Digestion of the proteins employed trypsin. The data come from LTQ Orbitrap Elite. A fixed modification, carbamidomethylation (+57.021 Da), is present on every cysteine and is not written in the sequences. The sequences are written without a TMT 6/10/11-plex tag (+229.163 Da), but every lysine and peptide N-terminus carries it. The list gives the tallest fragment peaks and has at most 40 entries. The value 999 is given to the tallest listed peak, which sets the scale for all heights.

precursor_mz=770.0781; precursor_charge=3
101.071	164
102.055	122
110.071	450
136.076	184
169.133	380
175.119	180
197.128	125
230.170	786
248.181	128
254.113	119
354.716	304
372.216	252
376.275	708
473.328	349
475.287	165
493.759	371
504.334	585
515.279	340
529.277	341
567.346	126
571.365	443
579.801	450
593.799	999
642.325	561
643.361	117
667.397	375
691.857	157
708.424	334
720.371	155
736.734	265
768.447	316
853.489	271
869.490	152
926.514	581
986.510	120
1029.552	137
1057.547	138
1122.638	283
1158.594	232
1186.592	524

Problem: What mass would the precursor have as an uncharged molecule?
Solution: 2307.212 Da; that is (m/z − 1.00728) times 3.

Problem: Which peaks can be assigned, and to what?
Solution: 376.275: y1 +K; 504.334: y2 +Q; 667.397: y3 +Y; 768.447: y4 +T; 869.490: y5 +T; 926.514: y6 +G; 1122.638: y8 +PV; 372.216: b4 2+; 986.510: b6 +EN; 493.759: b6 2+; 1057.547: b7 +A; 529.277: b7 2+; 1186.592: b8 +E; 593.799: b8 2+; 642.325: b9 2+ +P; 691.857: b10 2+ +V; 720.371: b11 2+ +G; 1029.552: a7; 1158.594: a8; 169.133: internal PV-CO; 197.128: internal PV; 101.071: immonium Q; 102.055: immonium E; 136.076: immonium Y; 230.170: intact tag

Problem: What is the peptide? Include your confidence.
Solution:
#1 LREDENAEPVGTTYQK - almost certain